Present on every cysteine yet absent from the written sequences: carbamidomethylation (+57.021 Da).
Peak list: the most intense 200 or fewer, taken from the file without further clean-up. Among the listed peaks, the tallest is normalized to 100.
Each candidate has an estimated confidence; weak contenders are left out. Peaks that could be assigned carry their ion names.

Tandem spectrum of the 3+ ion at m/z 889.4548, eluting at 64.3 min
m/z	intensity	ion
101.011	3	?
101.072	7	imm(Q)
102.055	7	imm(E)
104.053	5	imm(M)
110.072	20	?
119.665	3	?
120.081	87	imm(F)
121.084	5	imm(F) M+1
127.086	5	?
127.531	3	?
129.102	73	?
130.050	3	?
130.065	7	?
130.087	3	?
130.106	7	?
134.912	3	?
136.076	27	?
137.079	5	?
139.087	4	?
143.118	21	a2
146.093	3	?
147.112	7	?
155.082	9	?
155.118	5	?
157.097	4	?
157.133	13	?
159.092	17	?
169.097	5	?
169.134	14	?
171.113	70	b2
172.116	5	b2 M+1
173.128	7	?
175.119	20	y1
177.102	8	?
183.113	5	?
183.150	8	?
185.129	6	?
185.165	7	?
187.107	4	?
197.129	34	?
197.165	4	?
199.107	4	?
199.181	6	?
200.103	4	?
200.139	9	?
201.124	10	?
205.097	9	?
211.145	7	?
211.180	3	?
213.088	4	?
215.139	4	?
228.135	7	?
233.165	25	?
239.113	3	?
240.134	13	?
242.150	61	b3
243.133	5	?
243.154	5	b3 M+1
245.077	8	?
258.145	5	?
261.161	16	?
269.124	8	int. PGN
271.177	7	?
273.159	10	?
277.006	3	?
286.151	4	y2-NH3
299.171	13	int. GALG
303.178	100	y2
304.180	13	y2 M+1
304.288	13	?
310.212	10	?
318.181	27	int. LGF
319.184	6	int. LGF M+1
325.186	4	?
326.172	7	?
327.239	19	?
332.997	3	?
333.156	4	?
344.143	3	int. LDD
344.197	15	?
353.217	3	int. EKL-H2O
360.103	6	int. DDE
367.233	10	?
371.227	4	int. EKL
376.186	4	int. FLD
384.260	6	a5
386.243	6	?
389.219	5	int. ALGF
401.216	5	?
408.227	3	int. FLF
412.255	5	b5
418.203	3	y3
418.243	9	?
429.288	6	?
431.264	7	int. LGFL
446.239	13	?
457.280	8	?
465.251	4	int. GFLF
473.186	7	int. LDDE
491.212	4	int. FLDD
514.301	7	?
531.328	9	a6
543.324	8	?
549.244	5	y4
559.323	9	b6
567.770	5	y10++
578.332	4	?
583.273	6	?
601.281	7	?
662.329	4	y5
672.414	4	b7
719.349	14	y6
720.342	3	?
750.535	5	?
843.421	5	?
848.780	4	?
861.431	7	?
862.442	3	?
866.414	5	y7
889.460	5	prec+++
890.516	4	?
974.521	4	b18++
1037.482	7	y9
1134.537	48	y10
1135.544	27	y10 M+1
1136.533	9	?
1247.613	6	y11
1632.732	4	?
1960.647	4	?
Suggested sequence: LGALGFLFLDDEKLPGNFGLMDQR - probable, 90%
Mods: none | Monoisotopic mass: 2665.3574 Da | Explained intensity: 49% | Bond coverage: 15 of 23 | Precursor neutral mass: 2665.343 Da

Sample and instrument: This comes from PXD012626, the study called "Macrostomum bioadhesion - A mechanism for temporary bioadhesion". Biological source: Macrostomum lignano. Recorded for this sample: strain: DV1. Protease for the digest: trypsin. Spectra were recorded on Q Exactive using HCD fragmentation.